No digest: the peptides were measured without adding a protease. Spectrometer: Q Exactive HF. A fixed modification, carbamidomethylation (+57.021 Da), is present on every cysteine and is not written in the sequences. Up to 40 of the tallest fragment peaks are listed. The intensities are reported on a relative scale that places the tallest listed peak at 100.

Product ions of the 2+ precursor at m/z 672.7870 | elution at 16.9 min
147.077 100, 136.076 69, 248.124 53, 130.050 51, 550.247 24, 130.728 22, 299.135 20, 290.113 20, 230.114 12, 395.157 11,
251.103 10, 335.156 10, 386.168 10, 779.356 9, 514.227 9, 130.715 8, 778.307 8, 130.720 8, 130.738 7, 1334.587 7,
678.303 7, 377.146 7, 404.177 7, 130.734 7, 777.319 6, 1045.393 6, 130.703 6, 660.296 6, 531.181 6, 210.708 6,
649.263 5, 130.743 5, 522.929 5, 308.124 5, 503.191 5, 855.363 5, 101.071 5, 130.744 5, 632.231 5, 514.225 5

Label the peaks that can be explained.
y1 +Q 147.077
y2 +T 248.124
y3 +S 335.156
y6 +GGT 550.247
y7 +Q 678.303
y8 +T 779.356
b3 +GSY 308.124
b4 +S 395.157
y1-NH3 130.050
y2-H2O 230.114
y7-H2O 660.296
b3-H2O 290.113
b4-H2O 377.146
b7-H2O 649.263
b8-H2O 777.319
b8-NH3 778.307
int(SY) 251.103
immonium Q 101.071
immonium Y 136.076

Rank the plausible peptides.
1. GSYSGNTQGGTSTQ: 0.99

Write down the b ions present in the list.
b3 and b4.

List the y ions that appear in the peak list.
y1, y2, y3, y6, y7 and y8.

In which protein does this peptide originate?
Heterogeneous nuclear ribonucleoprotein U-like protein 1 (HNRNPUL1, Q9BUJ2), residues 843 to 856.

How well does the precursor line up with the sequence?
A theoretical m/z of 672.7868 puts the error at +0.4 ppm.